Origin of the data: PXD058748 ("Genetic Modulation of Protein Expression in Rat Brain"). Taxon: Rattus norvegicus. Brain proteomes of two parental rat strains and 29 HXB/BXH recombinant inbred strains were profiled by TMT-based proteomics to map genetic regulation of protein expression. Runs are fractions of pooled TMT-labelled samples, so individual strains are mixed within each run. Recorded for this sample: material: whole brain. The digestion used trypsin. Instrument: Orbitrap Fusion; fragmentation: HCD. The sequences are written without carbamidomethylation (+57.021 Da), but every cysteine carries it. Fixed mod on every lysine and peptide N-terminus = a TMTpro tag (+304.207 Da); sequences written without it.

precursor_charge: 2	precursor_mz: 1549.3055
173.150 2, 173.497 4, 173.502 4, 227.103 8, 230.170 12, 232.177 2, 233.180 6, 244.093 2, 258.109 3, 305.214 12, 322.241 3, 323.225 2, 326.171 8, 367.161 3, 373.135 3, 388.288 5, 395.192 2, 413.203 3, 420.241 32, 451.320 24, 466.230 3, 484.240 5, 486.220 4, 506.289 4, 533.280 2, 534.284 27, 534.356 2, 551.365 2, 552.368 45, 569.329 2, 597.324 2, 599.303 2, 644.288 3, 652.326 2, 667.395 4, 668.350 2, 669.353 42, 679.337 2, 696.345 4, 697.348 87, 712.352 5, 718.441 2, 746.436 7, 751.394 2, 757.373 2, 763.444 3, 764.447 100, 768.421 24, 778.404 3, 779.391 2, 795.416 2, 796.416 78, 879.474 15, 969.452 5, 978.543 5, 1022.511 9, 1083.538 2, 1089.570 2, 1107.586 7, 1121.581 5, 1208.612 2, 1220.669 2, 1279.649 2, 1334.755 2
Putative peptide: DNYVPEVSALDQEIIEVDPDTK (99%)
Calculated mass: 3096.6000 Da
Explained intensity: 87%
Backbone bonds with an ion: 16 of 21
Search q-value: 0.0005
Ions assigned: 764.447 y4 | 697.348 b3 | 796.416 b4 | 552.368 y2 | 669.353 a3 | 420.241 b1 | 534.284 b2 | 768.421 a4 | 451.320 y1 | 879.474 y5 | 305.214 cleaved tag | 1022.511 b6 | 227.103 int PE | 326.171 int VPE | 746.436 y4-H2O | 1107.586 y7 | 484.240 int PEVSA | 1121.581 b7 | 978.543 y6 | 486.220 int LDQE | 667.395 y3 | 506.289 a2 | 373.135 int DQE | 413.203 int PEVS | 778.404 b4-H2O | 258.109 int QE | 1220.669 y8 | 779.391 b4-NH3 | 597.324 int PEVSAL | 1089.570 y7-H2O | 1208.612 b8 | 679.337 b3-H2O | 244.093 int DQ | 1279.649 b9 | 534.356 y2-H2O